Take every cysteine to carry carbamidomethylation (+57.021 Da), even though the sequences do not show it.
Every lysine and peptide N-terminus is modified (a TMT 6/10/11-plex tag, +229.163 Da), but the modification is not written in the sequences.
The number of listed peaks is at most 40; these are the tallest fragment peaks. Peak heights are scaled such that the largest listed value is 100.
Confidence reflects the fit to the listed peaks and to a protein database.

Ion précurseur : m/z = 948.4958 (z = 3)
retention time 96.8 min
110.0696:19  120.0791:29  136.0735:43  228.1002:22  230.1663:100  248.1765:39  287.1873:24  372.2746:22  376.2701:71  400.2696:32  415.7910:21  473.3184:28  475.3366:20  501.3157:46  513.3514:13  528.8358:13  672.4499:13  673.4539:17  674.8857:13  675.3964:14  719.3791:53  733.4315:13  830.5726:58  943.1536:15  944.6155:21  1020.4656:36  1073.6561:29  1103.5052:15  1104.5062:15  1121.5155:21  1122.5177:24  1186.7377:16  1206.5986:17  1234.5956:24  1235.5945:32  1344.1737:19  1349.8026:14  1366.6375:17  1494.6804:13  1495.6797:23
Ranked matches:
1. GITW(+31.99)GEDTLMEYLENPKK - 90%
Calculated monoisotopic mass: 2842.5031 Da
Mass error: -13.2 ppm
Share of listed intensity explained: 73%
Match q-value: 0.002
Protein's organism: Mus musculus
Labelled peaks:
110.0696:19 [?]  120.0791:29 [?]  136.0735:43 [immonium Y]  228.1002:22 [?]  230.1663:100 [whole tag]  248.1765:39 [?]  287.1873:24 [b1]  372.2746:22 [a2]  376.2701:71 [y1]  400.2696:32 [b2]  415.7910:21 [y3++]  473.3184:28 [a3]  475.3366:20 [?]  501.3157:46 [b3]  513.3514:13 [?]  528.8358:13 [?]  672.4499:13 [?]  673.4539:17 [?]  674.8857:13 [?]  675.3964:14 [y7++]  719.3791:53 [b4]  733.4315:13 [?]  830.5726:58 [y3]  943.1536:15 [?]  944.6155:21 [y4]  1020.4656:36 [b7]  1073.6561:29 [y5]  1103.5052:15 [b8-H2O]  1104.5062:15 [b8-H2O 13C]  1121.5155:21 [b8]  1122.5177:24 [b8 13C]  1186.7377:16 [y6]  1206.5986:17 [a9]  1234.5956:24 [b9]  1235.5945:32 [b9 13C]  1344.1737:19 [?]  1349.8026:14 [y7]  1366.6375:17 [?]  1494.6804:13 [b11]  1495.6797:23 [?]

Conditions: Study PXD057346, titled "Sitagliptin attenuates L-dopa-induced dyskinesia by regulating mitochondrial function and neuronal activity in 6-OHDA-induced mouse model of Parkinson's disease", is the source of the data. Sample species: Mus musculus. Conditions of this sample: run type: fraction series; material: striatum; mixed conditions: vehicle + L-dopa and sitagliptin + L-dopa; fraction: fraction 05. Enzyme: trypsin. Precursors were fragmented using HCD; instrument: Orbitrap Exploris 240.